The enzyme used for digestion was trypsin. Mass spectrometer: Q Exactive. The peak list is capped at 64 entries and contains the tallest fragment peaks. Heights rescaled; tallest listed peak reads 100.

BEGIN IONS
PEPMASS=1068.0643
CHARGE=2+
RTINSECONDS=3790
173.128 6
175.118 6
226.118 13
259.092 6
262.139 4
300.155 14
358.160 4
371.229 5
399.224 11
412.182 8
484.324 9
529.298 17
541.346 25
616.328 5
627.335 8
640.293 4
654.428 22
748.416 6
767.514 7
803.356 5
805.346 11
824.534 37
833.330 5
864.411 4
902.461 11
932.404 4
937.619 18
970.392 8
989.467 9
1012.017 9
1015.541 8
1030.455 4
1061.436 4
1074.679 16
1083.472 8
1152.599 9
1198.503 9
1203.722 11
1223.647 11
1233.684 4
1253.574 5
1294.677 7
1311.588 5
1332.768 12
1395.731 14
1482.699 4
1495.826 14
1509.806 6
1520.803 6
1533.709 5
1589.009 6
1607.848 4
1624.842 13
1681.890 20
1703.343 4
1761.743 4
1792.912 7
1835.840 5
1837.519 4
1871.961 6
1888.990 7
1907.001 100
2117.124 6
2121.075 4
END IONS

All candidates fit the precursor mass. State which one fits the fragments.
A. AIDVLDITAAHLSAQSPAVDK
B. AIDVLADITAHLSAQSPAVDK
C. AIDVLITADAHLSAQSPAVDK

A.

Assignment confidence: 90%
Fragment assignments:
| m/z | ion |
|---|---|
| 262.139 | y2 |
| 300.155 | b3 |
| 371.229 | a4 |
| 399.224 | b4 |
| 529.298 | y5 |
| 616.328 | y6 |
| 627.335 | b6 |
| 902.461 | y9 |
| 1015.541 | y10 |
| 1152.599 | y11 |
| 1223.647 | y12 |
| 1233.684 | b12 |
| 1294.677 | y13 |
| 1395.731 | y14 |